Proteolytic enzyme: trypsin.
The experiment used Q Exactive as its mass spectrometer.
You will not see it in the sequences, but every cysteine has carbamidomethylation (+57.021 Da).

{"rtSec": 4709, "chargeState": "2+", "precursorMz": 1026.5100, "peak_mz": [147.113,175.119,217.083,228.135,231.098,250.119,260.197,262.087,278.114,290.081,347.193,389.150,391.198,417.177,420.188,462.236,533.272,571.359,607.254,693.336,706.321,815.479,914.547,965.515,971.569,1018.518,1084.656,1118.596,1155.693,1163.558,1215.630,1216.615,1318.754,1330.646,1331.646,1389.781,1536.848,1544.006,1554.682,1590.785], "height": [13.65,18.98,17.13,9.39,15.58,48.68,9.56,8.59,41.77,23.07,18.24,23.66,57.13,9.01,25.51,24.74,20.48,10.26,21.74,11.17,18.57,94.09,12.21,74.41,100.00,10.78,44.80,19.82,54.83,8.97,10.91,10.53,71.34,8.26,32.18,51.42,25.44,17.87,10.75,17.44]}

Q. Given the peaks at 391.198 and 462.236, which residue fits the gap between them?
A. The distance between the peaks is 71.038, which fits the residue mass of alanine (A), 71.037.

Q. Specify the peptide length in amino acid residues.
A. The peptide is 17 residues long.

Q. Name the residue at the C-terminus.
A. Lysine (K).

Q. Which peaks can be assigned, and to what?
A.
965.515	y8
391.198	b3
250.119	a2
278.114	b2
462.236	b4
607.254	int. PYTNM
706.321	int. PYTNMV
1590.785	y13
147.113	y1
260.197	y2
1330.646	y11

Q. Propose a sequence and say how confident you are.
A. NYLAFLDSYPYTNMVLK - 0.99

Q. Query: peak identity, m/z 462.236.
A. The m/z 462.236 peak is b4, meaning the first 4 residues (NYLA), charge 1+.

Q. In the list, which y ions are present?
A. y1, y2, y8, y11 and y13.

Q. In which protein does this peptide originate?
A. Capsule assembly Wzi family protein (FUT82_06640, A0A0B7GVZ9, Treponema phagedenis), residues 158 to 174.

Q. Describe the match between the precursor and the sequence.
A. The computed m/z is 1026.5110; the error is therefore -1.0 ppm.